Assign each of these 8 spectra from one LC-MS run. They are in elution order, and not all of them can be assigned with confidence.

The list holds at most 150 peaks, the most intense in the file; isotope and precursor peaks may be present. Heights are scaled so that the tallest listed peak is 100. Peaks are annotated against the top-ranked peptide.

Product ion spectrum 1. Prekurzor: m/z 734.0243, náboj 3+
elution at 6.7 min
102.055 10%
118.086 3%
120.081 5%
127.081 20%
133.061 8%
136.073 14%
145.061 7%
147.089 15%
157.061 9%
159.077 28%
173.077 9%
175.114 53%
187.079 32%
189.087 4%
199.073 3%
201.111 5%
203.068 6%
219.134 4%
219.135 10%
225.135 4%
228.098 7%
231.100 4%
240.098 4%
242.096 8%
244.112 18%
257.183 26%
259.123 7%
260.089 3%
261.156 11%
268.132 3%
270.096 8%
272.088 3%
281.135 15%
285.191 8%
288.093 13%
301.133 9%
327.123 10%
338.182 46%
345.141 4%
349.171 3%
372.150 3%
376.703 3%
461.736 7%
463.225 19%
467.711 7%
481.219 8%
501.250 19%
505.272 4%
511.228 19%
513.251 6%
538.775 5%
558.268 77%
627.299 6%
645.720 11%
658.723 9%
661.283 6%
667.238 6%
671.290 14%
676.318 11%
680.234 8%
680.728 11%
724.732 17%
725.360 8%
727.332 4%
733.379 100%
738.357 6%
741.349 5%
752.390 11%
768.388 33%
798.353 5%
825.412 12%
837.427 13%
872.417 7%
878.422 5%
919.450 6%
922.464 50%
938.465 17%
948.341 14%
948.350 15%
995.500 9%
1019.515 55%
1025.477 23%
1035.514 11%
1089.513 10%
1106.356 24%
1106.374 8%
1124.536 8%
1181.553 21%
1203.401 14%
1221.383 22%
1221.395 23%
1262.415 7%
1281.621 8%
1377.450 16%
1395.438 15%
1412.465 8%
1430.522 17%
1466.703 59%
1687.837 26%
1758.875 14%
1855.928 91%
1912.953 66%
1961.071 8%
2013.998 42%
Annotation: 768.388 y8, 825.412 y9, 922.464 y10, 461.736 y10^2, 1019.515 y11, 538.775 y12^2, 1687.837 y18, 1758.875 y19, 1855.928 y20, 1912.953 y21, 2013.998 y22, 345.141 b4, 1124.536 b12, 1181.553 b13, 159.077 a2, 102.055 immonium E
Assignment: GETGPAGRP(ox)GEVGPPGPP(ox)GPAGEK (doubtful)
Measured neutral mass: 2199.051 Da

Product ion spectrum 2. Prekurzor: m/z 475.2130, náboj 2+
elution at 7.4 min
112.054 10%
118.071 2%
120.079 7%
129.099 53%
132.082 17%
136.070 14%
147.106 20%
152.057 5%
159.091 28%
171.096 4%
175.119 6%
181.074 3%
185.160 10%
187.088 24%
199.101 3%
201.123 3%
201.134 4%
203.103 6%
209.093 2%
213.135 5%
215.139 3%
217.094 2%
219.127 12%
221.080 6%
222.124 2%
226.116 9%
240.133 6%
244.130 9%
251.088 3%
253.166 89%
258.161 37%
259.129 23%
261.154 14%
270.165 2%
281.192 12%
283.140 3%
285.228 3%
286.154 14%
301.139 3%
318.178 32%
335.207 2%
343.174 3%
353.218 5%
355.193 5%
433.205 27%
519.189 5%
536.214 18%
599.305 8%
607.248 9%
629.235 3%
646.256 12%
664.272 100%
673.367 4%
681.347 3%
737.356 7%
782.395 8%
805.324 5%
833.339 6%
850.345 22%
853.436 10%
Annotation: 261.154 y2, 318.178 y3, 433.205 y4, 536.214 y5, 607.248 y6, 664.272 y7, 850.345 y8, 286.154 b2, 343.174 b3, 244.130 y2-NH3, 519.189 y5-NH3, 833.339 y8-NH3, 258.161 a2, 159.091 immonium W
Assignment: VWGACN(deam)GNK (confident)
Formula: C40H60N12O13S; Precursor error: -1.0 ppm; Matched intensity: 42%; Measured neutral mass: 948.411 Da; Order not fixed by the main ion series: N8-K9

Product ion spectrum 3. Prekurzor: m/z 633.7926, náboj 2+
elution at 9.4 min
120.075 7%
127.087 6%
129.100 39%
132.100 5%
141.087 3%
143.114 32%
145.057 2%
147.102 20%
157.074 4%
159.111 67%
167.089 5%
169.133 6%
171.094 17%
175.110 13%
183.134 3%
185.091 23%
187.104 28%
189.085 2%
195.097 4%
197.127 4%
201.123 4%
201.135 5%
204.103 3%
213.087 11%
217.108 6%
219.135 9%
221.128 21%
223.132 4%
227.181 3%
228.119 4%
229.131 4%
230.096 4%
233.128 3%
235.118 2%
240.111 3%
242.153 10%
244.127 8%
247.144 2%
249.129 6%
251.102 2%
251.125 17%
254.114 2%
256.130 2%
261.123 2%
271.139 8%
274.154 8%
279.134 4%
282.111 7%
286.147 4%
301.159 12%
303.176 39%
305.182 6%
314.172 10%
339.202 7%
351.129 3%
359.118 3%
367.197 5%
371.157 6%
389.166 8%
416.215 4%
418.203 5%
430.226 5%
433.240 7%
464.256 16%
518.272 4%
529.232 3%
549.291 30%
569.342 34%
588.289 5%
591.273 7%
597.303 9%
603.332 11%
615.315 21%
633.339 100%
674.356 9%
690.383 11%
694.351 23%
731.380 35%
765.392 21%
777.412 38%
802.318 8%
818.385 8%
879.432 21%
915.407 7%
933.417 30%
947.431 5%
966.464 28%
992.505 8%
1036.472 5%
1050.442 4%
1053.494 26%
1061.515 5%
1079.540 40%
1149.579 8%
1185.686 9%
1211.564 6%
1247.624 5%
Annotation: 303.176 y2, 418.203 y3, 694.351 y5, 765.392 y6, 879.432 y7, 966.464 y8, 1053.494 y9, 213.087 b2, 286.147 y2-NH3, 1036.472 y9-NH3, 282.111 b3-H2O, 185.091 a2
Assignment: DPSSNAYLDQR selected as M+1 (confident)
Formula: C52H80N16O21; Matched intensity: 18%; Measured neutral mass: 1265.571 Da (M+1 peak); Order not fixed by the main ion series: D1-P2, Y7-L8, Q10-R11

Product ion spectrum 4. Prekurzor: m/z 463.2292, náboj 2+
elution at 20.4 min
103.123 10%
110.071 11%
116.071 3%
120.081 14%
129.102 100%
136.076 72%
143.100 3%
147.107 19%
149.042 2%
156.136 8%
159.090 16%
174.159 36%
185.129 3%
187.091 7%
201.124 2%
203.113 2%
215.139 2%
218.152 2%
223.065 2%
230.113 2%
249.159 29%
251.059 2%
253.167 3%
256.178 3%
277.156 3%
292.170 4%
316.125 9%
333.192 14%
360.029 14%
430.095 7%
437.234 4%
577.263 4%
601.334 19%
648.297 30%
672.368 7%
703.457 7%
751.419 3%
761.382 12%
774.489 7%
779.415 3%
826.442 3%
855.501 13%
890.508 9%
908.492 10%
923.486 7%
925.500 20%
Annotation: 333.192 y2, 577.263 y4, 648.297 y5, 761.382 y6, 277.156 b2, 129.102 y1-H2O, 249.159 a2, 136.076 immonium Y, 159.090 immonium W
Assignment: YLADEWK selected as M+1 (leaning)
Measured neutral mass: 924.444 Da (M+1 peak)

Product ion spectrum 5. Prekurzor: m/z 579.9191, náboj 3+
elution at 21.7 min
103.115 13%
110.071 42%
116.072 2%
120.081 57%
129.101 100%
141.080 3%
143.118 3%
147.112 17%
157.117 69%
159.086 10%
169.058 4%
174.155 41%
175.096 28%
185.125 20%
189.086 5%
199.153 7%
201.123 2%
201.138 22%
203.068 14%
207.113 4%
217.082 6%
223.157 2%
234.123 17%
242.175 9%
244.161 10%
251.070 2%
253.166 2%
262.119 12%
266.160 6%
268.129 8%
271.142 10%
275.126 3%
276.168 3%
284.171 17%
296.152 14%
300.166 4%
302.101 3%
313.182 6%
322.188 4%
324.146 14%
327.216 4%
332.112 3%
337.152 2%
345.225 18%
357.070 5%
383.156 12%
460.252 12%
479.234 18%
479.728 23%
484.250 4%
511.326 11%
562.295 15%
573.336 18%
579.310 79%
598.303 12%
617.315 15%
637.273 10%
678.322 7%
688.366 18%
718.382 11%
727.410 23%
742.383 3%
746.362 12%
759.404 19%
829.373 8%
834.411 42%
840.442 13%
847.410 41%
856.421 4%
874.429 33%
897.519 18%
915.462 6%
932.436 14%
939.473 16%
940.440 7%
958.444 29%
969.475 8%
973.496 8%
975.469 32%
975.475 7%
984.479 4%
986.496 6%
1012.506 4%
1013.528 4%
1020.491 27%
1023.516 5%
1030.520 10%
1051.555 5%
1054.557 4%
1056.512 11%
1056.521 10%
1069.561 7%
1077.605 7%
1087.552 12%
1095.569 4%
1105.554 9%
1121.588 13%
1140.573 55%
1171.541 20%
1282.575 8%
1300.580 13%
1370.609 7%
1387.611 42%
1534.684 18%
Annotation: 322.188 y2, 598.303 y4, 840.442 y6, 969.475 y7, 1056.512 y8, 1171.541 y9, 1300.580 y10, 1387.611 y11, 1534.684 y12, 203.068 b2, 1282.575 y10-H2O, 1370.609 y11-NH3, 120.081 immonium F
Assignment: SDFSEDSENKEFFR selected as M+1 (fairly confident)
Formula: C75H105N19O29; Matched intensity: 14%; Measured neutral mass: 1736.735 Da (M+1 peak); Order not fixed by the main ion series: S1-D2, N9-K10, E11-F12, F13-R14

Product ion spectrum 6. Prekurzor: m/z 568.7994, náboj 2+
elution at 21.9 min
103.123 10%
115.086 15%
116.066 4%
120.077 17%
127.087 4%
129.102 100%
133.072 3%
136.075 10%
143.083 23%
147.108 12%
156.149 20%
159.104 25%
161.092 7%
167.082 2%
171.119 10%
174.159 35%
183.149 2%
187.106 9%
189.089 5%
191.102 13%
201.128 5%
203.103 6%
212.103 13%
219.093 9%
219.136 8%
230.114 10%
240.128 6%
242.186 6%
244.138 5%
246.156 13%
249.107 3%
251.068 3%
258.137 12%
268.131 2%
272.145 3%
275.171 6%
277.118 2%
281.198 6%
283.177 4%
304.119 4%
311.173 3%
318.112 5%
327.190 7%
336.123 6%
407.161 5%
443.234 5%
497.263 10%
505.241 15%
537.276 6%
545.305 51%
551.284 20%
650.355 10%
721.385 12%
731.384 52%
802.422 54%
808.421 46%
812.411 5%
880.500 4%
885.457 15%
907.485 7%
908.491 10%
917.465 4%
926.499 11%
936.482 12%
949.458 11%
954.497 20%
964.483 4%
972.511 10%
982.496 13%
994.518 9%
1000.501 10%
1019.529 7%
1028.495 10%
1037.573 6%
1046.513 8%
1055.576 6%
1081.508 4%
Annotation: 275.171 y2, 551.284 y4, 650.355 y5, 721.385 y6, 808.421 y7, 907.485 y8, 994.518 y9, 143.083 b2, 230.114 b3, 129.102 y1-H2O, 212.103 b3-H2O, 311.173 b4-H2O, 115.086 a2
Assignment: AASVSAVFEQK (confident)
Formula: C50H81N13O17; Precursor error: -2.7 ppm; Matched intensity: 29%; Measured neutral mass: 1135.584 Da; Cleavage: one end was not made by the enzyme; Order not fixed by the main ion series: F8-E9, Q10-K11

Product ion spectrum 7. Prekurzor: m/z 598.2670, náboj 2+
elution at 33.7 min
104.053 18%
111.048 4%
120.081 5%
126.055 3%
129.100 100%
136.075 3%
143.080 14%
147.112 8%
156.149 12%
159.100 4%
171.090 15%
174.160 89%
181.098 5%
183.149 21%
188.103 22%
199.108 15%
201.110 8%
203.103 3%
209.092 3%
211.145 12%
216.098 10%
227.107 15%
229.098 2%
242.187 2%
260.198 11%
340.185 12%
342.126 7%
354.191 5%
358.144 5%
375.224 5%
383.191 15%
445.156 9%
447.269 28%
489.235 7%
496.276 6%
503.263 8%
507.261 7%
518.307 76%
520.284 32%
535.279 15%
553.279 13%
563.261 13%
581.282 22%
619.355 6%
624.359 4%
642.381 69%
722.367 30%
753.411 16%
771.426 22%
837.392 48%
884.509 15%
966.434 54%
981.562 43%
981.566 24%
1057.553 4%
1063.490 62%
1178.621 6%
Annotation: 520.284 y4, 619.355 y5, 722.367 y6, 837.392 y7, 966.434 y8, 1063.490 y9, 229.098 b2, 358.144 b3, 503.263 y4-NH3, 104.053 immonium M, 120.081 immonium F
Assignment: MPEDCVPTFR selected as M+1 (confident)
Formula: C51H79N13O16S2; Matched intensity: 25%; Measured neutral mass: 1194.519 Da (M+1 peak); Order not fixed by the main ion series: P7-R10

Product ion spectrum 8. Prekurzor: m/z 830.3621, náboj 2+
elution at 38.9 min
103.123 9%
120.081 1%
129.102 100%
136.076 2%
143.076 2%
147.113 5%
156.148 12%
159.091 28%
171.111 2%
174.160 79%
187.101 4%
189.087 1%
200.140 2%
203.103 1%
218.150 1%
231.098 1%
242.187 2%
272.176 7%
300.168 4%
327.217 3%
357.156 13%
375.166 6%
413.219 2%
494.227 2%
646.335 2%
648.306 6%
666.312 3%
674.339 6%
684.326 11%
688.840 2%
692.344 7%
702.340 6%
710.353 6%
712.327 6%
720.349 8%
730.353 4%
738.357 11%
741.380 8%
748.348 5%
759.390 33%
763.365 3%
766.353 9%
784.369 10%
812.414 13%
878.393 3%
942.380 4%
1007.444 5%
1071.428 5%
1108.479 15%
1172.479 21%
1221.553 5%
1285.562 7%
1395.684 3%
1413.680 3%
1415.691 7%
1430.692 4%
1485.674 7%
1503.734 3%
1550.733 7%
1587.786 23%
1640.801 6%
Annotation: 147.113 y1, 218.150 y2, 494.227 y4, 712.327 y6, 942.380 y8, 1071.428 y9, 1172.479 y10, 1285.562 y11, 189.087 b2, 375.166 b3, 129.102 y1-H2O, 200.140 y2-H2O, 763.365 y7-CH4SO, 878.393 y8-CH4SO, 1108.479 y10-CH4SO, 357.156 b3-H2O, 120.081 immonium F, 159.091 immonium W
Assignment: STWITEDDFAEM(ox)AK (confident)
Formula: C72H106N16O27S; Precursor error: -2.3 ppm; Matched intensity: 39%; Measured neutral mass: 1658.710 Da; Cleavage: one end was not made by the enzyme; Order not fixed by the main ion series: S1-T2, F9-A10, E11-M12

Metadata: Digestion: trypsin.